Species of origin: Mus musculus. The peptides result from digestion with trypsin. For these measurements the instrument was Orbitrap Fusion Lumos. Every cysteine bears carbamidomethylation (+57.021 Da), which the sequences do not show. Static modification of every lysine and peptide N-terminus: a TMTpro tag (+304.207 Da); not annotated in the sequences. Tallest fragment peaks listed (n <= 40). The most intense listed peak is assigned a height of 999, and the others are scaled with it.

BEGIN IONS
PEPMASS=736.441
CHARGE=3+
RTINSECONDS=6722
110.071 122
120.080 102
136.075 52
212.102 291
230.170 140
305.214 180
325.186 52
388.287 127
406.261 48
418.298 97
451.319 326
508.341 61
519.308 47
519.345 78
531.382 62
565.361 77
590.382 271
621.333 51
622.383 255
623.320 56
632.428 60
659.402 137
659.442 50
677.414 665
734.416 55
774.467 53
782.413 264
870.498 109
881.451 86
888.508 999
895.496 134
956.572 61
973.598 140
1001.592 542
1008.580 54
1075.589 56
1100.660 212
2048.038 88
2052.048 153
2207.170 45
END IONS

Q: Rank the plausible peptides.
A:
  TLASPNIVVILCGNK | 0.99

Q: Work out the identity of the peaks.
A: 212.102 PN internal, 305.214 whole tag, 325.186 PNI internal, 406.261 b_1, 451.319 y_1, 519.345 b_2, 565.361 y_2, 590.382 b_3, 622.383 y_3, 659.402 b_4-H2O, 677.414 b_4, 774.467 b_5, 782.413 y_4, 870.498 b_6-H2O, 888.508 b_6, 895.496 y_5, 973.598 a_7, 1001.592 b_7, 1008.580 y_6, 1100.660 b_8

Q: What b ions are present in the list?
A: b1, b2, b3, b4, b5, b6, b7 and b8.

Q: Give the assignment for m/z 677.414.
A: At m/z 677.414: b_4, corresponding to the first 4 residues (TLAS), charge 1+.

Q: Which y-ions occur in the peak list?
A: y1, y2, y3, y4, y5 and y6.